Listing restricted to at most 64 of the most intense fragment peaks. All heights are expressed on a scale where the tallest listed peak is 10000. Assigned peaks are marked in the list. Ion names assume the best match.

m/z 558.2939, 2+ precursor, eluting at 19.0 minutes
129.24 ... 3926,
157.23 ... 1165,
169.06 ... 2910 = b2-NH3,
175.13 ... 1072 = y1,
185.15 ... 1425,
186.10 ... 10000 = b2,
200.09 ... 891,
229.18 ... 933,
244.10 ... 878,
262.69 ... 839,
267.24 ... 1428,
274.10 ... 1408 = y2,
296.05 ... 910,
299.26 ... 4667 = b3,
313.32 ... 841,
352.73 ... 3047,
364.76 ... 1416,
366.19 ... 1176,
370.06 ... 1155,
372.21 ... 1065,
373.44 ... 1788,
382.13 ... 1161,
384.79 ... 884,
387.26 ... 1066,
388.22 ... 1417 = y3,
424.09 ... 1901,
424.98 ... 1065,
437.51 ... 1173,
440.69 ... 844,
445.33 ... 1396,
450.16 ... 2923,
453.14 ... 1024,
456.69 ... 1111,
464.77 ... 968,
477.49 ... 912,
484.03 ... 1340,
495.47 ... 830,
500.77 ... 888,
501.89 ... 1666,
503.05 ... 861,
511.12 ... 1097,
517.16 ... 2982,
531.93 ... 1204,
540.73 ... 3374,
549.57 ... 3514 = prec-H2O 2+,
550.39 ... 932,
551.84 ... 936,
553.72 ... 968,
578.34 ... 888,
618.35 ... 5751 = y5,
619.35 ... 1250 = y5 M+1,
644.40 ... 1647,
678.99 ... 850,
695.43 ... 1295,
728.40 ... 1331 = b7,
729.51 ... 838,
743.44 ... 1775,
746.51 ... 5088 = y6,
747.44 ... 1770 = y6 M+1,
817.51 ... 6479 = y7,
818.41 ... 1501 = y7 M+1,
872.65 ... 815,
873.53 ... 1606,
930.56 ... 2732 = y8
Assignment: GQLAQTENVR, near certain
Modifications: none
Chemical formula: C45H78N16O17
Precursor error: +0.1 ppm
Explained intensity: 43%
Bonds covered: 7 of 9
Species: Methylorubrum extorquens
Residues the ladder does not order: G1-Q2, T6-E7

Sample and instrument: In terms of species, the sample is from Methylorubrum extorquens PA1. Experimental condition: strain: PA1; material: bacterial cells. The proteins had been digested by trypsin. Fragmentation by HCD; spectra measured on Orbitrap Fusion. Fragments were measured at unit resolution, so match them within 0.5 m/z.